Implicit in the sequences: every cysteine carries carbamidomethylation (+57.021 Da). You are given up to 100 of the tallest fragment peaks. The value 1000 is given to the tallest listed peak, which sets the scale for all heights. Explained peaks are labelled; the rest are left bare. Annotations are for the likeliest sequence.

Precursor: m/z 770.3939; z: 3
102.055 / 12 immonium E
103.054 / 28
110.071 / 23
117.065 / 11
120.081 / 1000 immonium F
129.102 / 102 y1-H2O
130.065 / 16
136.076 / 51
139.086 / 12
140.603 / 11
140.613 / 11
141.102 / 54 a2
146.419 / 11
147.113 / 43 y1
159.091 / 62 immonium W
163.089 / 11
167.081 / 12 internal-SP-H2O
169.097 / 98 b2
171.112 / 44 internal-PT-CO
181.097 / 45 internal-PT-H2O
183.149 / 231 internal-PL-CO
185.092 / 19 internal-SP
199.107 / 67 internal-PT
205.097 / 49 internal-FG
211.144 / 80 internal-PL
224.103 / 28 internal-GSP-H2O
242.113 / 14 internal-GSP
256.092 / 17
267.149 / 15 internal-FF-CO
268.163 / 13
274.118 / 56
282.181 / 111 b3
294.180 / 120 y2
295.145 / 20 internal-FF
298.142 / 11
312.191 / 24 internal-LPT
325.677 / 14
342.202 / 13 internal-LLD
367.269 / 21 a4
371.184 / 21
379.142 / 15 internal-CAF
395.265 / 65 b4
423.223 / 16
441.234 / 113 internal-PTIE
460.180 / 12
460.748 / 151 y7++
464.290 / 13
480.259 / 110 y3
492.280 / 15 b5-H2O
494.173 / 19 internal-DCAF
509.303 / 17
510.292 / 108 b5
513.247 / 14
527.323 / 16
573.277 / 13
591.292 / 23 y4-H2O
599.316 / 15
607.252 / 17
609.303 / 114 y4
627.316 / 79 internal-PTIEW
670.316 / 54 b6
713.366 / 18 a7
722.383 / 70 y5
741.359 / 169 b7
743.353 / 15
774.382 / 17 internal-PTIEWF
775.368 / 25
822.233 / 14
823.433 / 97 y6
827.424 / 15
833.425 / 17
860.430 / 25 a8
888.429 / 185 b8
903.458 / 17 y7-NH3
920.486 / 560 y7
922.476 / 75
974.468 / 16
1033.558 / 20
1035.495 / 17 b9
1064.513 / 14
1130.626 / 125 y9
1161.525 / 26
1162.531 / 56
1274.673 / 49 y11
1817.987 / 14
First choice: PALLDCAFFGSPLPTIEWFK
Confidence: 0.99
Precursor error: -0.1 ppm; Intensity explained: 86%; Backbone bonds with an ion: 16 of 19; Observed mass: 2308.160 Da

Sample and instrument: Organism: Homo sapiens. The experiment used HCD for fragmentation.